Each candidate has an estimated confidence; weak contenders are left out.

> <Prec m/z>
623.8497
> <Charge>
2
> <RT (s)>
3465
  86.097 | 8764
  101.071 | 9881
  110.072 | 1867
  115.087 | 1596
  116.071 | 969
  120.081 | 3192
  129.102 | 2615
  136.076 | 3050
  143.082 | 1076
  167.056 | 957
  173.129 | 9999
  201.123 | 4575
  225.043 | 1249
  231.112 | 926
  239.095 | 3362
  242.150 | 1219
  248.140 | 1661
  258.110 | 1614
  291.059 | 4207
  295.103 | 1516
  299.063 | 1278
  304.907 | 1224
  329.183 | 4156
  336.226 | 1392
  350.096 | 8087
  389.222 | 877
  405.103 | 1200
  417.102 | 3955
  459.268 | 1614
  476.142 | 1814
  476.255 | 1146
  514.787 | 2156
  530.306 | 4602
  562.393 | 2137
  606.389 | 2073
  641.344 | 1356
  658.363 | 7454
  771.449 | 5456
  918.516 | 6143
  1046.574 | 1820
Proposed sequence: SLQFLQANGRL
ID confidence: 0.99
PTMs: none
Error: +1.5 ppm
Matched intensity: 58%
Backbone bonds with an ion: 6 of 10
Neutral mass: 1245.685 Da
Order not fixed by the main ion series: S1-L2, N8-L11
Peaks accounted for: L/I immonium (86.097); Q immonium (101.071); F immonium (120.081); a2 (173.129); b2 (201.123); LQ internal (242.150); b3 (329.183); LQF internal (389.222); y4 (459.268); b4 (476.255); y5 (530.306); y6-NH3 (641.344); y6 (658.363); y7 (771.449); y8 (918.516); y9 (1046.574)

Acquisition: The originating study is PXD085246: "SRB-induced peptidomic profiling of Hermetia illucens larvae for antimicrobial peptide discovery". Taxonomy: Hermetia illucens. The study looks for antimicrobial peptides that black soldier fly larvae make when challenged with the sulfate-reducing bacterium Desulfovibrio vulgaris. Fifth-instar larvae injected with D. vulgaris were compared with untreated control larvae by peptidomics, and upregulated peptides were screened as antimicrobial candidates. Sample details: material: whole larvae; time: fifth-instar larvae, 24 h after challenge; treatment: untreated control; extract: 8 M urea lysate, ultrafiltration filtrate (peptides). The samples were not digested with a protease. Data were collected with HCD fragmentation on Q Exactive HF-X.